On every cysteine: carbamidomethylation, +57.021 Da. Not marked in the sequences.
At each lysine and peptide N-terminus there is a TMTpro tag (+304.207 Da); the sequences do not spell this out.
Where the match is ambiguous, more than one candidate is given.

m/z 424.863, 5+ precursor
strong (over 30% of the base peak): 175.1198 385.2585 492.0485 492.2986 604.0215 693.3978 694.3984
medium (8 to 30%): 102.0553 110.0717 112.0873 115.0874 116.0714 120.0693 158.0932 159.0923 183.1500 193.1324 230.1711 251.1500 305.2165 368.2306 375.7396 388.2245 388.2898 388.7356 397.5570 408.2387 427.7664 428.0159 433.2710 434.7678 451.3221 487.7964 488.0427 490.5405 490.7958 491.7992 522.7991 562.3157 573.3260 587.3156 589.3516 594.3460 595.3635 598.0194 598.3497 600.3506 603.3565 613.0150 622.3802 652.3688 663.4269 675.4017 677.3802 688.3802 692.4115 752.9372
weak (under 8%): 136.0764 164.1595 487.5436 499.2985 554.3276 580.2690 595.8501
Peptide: RTVDREELKPIR
P(correct): 90%
Modified residues: only the fixed ones | Molecular formula: C80[13C]14H164N24[15N]4O26 | Theoretical neutral mass: 2119.2723 Da | Share of listed intensity explained: 26% | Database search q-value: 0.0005 | Protein's organism: Mus musculus | Precursor neutral mass: 2119.279 Da | Residues the ladder does not order: R1-D4, R5-E7, P10-I11
Peaks accounted for: 102.0553: immonium E | 112.0873: immonium R-NH3 | 158.0932: y1-NH3 | 175.1198: y1 | 193.1324: y3++ | 305.2165: intact tag | 368.2306: y3-NH3 | 385.2585: y3 | 388.7356: b4++ | 397.5570: b7+++ | 522.7991: b6-NH3++ | 587.3156: b7-NH3++ | 652.3688: b8++

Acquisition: The material is from Mus musculus. The protease used was trypsin. Run on Orbitrap Fusion Lumos.